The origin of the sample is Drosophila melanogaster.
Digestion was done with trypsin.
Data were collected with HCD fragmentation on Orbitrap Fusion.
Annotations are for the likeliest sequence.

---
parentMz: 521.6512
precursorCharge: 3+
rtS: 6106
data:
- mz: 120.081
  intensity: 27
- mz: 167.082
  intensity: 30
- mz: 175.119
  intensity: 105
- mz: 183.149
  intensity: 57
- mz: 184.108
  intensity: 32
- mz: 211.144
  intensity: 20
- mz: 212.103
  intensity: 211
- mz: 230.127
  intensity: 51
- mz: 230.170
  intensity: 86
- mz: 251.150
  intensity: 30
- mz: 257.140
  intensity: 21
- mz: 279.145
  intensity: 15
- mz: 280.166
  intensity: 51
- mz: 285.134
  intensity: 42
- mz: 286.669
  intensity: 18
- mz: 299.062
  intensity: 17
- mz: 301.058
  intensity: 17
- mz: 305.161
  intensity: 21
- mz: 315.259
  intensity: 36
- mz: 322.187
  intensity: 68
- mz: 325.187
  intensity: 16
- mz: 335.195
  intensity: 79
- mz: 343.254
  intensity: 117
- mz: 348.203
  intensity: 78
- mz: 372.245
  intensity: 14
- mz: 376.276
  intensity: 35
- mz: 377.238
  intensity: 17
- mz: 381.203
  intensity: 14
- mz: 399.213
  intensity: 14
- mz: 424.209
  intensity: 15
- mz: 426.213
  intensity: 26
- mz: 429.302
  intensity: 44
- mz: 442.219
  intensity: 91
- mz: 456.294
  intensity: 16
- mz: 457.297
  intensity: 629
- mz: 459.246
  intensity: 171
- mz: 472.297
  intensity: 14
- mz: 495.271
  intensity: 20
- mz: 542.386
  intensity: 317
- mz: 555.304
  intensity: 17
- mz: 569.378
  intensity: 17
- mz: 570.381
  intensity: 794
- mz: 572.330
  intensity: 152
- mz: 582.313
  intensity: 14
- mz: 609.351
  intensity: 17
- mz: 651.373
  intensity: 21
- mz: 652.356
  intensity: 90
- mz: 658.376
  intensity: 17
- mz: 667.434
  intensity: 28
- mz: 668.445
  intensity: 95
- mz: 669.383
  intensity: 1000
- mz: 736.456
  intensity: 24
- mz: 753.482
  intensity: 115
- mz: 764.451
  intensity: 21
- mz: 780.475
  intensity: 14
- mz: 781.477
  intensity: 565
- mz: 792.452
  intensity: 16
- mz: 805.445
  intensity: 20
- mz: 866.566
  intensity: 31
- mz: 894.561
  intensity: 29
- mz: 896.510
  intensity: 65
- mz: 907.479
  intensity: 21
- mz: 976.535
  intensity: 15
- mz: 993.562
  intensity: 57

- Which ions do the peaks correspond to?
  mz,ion
175.119,y1 +R
322.187,y2 +F
459.246,y3 +H
230.127,y3++
572.330,y4 +L
286.669,y4++
669.383,y5 +P
335.195,y5++
896.510,y7 +NI
993.562,y8 +P
343.254,b1 +(tmt)-L
457.297,b2 +N
570.381,b3 +I
667.434,b4 +P
781.477,b5 +N
894.561,b6 +I
305.161,y2-NH3
442.219,y3-NH3
555.304,y4-NH3
652.356,y5-NH3
976.535,y8-NH3
764.451,b5-NH3
315.259,a1
429.302,a2
542.386,a3
753.482,a5
866.566,a6
183.149,internal-IP-CO
184.108,internal-PN-CO
211.144,internal-IP
212.103,internal-PN
251.150,internal-LH
257.140,internal-HF-CO
285.134,internal-HF
325.187,internal-NIP
348.203,internal-PLH
495.271,internal-PLHF
120.081,F immonium
230.170,cleaved tag

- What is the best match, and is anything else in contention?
  (tmt)-LNIPNIPLHFR
Match confidence: 99%
Other contenders: n/a

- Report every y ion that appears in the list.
  y1, y2, y3, y4, y5, y7 and y8.

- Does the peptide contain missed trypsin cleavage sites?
  Count: 0.

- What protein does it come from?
  PAT complex subunit CCDC47 (CG17593, Q8SZL8), residues 124 to 134 (not unique: other genes encoding it, 1).